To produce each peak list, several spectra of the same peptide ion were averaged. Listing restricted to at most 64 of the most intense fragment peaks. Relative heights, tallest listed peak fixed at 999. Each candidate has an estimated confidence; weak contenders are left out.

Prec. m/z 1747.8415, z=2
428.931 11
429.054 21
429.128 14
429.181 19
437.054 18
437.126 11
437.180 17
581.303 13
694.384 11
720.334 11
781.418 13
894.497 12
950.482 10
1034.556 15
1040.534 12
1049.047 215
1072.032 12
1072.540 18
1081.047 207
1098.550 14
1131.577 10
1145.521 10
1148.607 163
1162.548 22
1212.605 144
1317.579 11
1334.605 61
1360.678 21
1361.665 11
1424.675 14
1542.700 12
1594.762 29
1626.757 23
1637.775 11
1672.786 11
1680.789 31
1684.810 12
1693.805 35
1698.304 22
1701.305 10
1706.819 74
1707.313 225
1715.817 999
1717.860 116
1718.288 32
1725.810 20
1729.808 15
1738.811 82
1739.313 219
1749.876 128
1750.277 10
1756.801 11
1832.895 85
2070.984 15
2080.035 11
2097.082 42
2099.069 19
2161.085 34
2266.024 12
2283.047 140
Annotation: y5 581.303; y6 +L 694.384; y7 +S 781.418; y8 +L 894.497; y10 +GM(ox) 1098.550; y11 +N 1212.605; y13 +PD 1424.675; y16 +GTR 1738.811; y20 2161.085; y20 2+ 1081.047; y29 2+ 1626.757; b5 720.334; b9 1162.548; b11 +GD 1334.605; b13 +AH 1542.700; b15 +TI 1756.801; b18 +GTR 2070.984; b20 +PD 2283.047; y10-CH4SO 1034.556; y11-CH4SO 1148.607; y13-CH4SO 1360.678; y20-CH4SO 2097.082; y20-CH4SO 2+ 1049.047; y20-H2O 2+ 1072.032; y20-NH3 2+ 1072.540; y29-CH4SO 2+ 1594.762; b9-NH3 1145.521; b11-NH3 1317.579; b20-NH3 2266.024; precursor-CH4SO 2+ 1715.817; precursor-NH3 2+ 1739.313; y13-CH4SO isotope 1361.665
Rank 1: LEYQWTNNIGDAHTIGTRPDNGM(ox)LSLGVSYR (confidence 90%)
Modified residues: oxidation on M23; Elemental formula: C151H232N44O50S; Share of listed intensity explained: 72%; Bonds covered: 13 of 30; Protein: Outer membrane protein A (ompA, P0A910); Position in protein: 160-190; Species: Escherichia coli

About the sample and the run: Origin (species): Escherichia coli. The technique used to fragment the peptides was HCD.